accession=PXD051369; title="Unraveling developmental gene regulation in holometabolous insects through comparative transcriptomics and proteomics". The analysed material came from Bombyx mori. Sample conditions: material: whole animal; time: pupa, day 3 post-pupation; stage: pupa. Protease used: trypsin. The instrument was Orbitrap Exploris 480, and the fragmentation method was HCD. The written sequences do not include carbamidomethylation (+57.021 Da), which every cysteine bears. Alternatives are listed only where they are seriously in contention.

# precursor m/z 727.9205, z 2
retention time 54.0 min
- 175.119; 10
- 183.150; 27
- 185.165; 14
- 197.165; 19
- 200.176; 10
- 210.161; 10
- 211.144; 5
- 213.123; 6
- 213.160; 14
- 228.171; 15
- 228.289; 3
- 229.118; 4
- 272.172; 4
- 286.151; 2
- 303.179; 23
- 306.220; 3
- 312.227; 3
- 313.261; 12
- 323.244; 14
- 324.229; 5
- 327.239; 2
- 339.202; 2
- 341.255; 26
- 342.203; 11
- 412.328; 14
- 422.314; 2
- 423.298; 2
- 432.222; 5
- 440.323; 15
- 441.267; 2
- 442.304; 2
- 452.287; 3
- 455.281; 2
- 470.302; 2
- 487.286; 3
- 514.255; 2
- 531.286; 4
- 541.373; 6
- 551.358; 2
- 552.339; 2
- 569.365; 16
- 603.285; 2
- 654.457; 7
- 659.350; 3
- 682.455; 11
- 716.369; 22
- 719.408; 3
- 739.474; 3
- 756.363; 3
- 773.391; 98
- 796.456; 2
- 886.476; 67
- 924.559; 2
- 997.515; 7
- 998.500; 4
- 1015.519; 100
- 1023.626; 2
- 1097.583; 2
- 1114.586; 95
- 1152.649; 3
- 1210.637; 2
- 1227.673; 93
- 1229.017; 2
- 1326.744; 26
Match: KVIVEIGGQVEQR (99%)
Mods: none; Molecular formula: C63H111N19O20; Error: +0.8 ppm; Matched intensity: 90%; Cleavages seen: 12 of 12; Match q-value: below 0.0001; Residues the ladder does not order: none
Assignments: 175.119 [y1] | 185.165 [int(VI-CO)] | 200.176 [a2] | 210.161 [b2-H2O] | 211.144 [b2-NH3] | 213.160 [int(VI)] | 228.171 [b2] | 229.118 [int(VE)] | 286.151 [y2-NH3] | 303.179 [y2] | 312.227 [int(VIV)] | 313.261 [a3] | 323.244 [b3-H2O] | 324.229 [b3-NH3] | 341.255 [b3] | 342.203 [int(IVE)] | 412.328 [a4] | 422.314 [b4-H2O] | 423.298 [b4-NH3] | 432.222 [y3] | 440.323 [b4] | 531.286 [y4] | 541.373 [a5] | 551.358 [b5-H2O] | 552.339 [b5-NH3] | 569.365 [b5] | 654.457 [a6] | 659.350 [y5] | 682.455 [b6] | 716.369 [y6] | 719.408 [parent-NH3++] | 739.474 [b7] | 756.363 [y7-NH3] | 773.391 [y7] | 886.476 [y8] | 924.559 [b9] | 997.515 [y9-H2O] | 998.500 [y9-NH3] | 1015.519 [y9] | 1023.626 [b10] | 1114.586 [y10] | 1210.637 [y11-NH3] | 1227.673 [y11] | 1326.744 [y12]